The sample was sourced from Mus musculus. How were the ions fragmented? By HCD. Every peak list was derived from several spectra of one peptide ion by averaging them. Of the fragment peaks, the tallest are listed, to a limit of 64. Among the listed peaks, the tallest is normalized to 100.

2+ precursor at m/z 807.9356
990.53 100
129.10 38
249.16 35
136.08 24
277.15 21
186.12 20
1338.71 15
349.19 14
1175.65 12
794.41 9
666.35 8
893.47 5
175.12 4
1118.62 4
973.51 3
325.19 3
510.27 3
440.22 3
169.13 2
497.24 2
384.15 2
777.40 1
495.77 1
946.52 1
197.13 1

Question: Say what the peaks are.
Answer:
175.12,y1
510.27,y4
666.35,y6
794.41,y7
893.47,y8
990.53,y9
495.77,y9^2
1118.62,y10
1175.65,y11
1338.71,y12
277.15,b2
440.22,b3
497.24,b4
973.51,y9-NH3
249.16,a2
169.13,int. PV-CO
186.12,int. GK
197.13,int. PV
325.19,int. PVQ
349.19,int. YGK
136.08,Y immonium

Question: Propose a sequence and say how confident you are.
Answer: YIYGKPVQGVAYTR - 99%

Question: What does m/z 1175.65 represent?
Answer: mz=1175.65; ion=y11; description=the last 11 residues (GKPVQGVAYTR), charge 1+

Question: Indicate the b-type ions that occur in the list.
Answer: b2, b3 and b4.